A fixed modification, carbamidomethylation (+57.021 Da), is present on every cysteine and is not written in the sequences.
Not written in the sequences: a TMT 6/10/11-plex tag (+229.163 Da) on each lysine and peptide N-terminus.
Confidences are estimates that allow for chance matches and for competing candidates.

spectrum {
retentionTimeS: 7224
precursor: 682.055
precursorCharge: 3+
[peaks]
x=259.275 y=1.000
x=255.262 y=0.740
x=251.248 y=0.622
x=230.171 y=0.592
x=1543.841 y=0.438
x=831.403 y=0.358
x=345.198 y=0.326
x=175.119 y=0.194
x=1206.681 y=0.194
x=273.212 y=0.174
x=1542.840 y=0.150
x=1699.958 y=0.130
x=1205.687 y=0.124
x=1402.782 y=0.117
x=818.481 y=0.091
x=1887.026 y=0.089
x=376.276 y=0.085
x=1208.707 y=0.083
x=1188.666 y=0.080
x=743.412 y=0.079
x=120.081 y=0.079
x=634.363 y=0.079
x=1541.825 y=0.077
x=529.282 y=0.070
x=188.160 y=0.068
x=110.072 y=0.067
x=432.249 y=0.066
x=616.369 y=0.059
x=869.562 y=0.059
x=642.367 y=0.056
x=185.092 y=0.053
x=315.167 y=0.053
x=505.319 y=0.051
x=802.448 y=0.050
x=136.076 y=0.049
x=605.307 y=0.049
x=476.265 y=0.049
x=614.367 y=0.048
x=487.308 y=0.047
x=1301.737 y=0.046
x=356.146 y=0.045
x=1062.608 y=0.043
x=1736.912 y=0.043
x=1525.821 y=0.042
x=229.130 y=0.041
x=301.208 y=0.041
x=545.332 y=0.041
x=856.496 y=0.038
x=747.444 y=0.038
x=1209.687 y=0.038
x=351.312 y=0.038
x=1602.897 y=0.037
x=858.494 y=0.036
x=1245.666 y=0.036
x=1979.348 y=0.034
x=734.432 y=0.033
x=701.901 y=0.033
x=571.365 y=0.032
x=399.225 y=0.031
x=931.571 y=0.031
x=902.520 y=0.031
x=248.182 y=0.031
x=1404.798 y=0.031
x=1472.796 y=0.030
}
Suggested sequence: DPSITIKPEEMVAR (confident, 99%)
Theoretical neutral mass: 2043.1440 Da
Bond coverage: 10 of 13
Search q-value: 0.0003
From protein: Uncharacterized protein (MGAL_10B002767, A0A8B6EA18)
Precursor neutral mass: 2043.143 Da
Residues the ladder does not order: P8-E9, M11-A13
Labelled peaks: 175.119 = y1 | 229.130 = y2-NH3 | 230.171 = whole tag | 345.198 = b1 | 356.146 = internal PEE | 399.225 = internal PSIT | 476.265 = y4 | 529.282 = b3 | 605.307 = y5 | 614.367 = a4 | 642.367 = b4 | 701.901 = y10++ | 743.412 = b5 | 831.403 = y7 | 856.496 = b6 | 869.562 = internal PSITIK | 1188.666 = y8 | 1301.737 = y9 | 1402.782 = y10 | 1602.897 = y12

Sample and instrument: Sample from Mytilus galloprovincialis. Recorded for this sample: run type: fraction series; material: gills; mixed conditions: control, solvent control (acetone) and TDCPP 10 µg/L at 7 and 28 days; extract: high pH reversed-phase peptide fraction; fraction: fraction 4. Digested with trypsin. Spectra from LTQ Orbitrap Elite.